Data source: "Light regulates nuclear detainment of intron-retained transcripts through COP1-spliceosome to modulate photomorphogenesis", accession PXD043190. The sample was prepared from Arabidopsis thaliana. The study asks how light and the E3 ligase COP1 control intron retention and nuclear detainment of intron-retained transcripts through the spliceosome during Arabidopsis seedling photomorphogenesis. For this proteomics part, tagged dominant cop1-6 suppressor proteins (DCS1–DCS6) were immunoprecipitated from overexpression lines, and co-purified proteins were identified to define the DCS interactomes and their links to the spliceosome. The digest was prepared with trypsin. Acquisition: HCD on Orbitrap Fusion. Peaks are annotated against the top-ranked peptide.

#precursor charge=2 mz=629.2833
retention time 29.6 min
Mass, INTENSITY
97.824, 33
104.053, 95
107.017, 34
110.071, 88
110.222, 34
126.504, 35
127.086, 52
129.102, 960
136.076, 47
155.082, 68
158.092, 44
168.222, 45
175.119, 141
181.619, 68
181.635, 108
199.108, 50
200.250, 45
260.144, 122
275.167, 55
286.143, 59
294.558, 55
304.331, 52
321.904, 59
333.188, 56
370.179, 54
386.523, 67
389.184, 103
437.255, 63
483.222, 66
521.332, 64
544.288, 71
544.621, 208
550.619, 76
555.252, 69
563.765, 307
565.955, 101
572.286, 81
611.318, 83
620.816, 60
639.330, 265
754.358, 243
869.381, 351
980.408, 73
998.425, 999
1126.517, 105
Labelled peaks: y1 175.119; y3 437.255; y5 639.330; y6 754.358; y7 869.381; y8 998.425; y9 1126.517; y9 2+ 563.765; b2 260.144; b3 389.184; y1-NH3 158.092; y8-H2O 980.408; y9-NH3 2+ 555.252; immonium M 104.053; immonium Y 136.076
Leading candidate: MKEDDAMVYR
Estimated probability: 99%
Chemical formula: C52H84N14O18S2
Calculated monoisotopic mass: 1256.5529 Da
Error: -0.7 ppm
Explained intensity: 51%
Backbone bonds with an ion: 7 of 9
Precursor neutral mass: 1256.552 Da
Order not shown by the fragments: A6-M7, V8-Y9